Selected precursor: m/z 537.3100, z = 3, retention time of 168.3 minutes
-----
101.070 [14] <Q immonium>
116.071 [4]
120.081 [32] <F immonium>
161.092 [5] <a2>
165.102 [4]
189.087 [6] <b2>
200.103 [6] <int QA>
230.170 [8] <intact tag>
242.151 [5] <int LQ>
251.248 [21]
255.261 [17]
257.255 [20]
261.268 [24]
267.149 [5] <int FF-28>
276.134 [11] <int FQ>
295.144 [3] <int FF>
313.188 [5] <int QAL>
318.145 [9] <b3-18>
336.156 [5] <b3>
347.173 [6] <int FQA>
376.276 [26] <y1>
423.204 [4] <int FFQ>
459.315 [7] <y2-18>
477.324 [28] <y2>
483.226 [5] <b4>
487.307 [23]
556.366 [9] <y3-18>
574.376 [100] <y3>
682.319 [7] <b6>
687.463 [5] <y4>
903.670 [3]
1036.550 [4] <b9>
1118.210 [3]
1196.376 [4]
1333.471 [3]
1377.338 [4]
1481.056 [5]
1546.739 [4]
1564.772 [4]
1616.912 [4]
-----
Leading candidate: TSFFQALQIPTK[TMT6plex]
How sure: 0.99
Other candidates: none found
PTMs: a TMT 6/10/11-plex tag on K12
Theoretical neutral mass: 1608.9078 Da
Mass error: +0.2 ppm
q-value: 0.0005
Order taken from the database: T1-S2, Q5-A6, L7-Q8

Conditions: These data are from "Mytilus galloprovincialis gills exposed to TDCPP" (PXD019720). The analysed material came from Mytilus galloprovincialis. Experimental condition: run type: fraction series; material: gills; mixed conditions: control, solvent control (acetone) and TDCPP 10 µg/L at 7 and 28 days; extract: high pH reversed-phase peptide fraction; fraction: fraction 7. Proteolysis: trypsin. What were the spectra measured on? LTQ Orbitrap Elite.